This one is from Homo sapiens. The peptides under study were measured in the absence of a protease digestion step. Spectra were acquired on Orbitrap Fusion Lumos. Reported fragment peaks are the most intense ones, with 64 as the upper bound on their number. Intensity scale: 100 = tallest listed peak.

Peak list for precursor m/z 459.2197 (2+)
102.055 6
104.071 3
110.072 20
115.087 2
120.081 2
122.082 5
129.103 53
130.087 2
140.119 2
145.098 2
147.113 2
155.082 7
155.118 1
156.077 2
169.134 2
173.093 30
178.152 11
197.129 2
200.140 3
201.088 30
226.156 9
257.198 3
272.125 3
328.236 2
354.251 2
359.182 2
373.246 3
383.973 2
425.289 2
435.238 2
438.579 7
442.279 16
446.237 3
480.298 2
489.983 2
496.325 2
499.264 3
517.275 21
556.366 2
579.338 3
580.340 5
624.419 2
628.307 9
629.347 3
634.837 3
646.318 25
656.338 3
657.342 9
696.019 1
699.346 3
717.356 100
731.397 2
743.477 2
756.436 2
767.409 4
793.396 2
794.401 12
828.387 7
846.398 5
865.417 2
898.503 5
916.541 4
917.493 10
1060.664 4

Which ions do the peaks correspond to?
102.055	immonium E
173.093	a2
201.088	b2
272.125	b3
359.182	y7++
446.237	y4
499.264	y5-H2O
517.275	y5
628.307	b6
646.318	y6
699.346	b7
717.356	y7
828.387	b8
846.398	y8

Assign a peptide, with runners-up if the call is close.
AEAEARAEA, very strong
Likely co-fragmented peptide: REQIEHHPRVA, charge 3, m/z 457.91; its peaks: y4 442.279, y5 579.338, b5 656.338, b6 793.396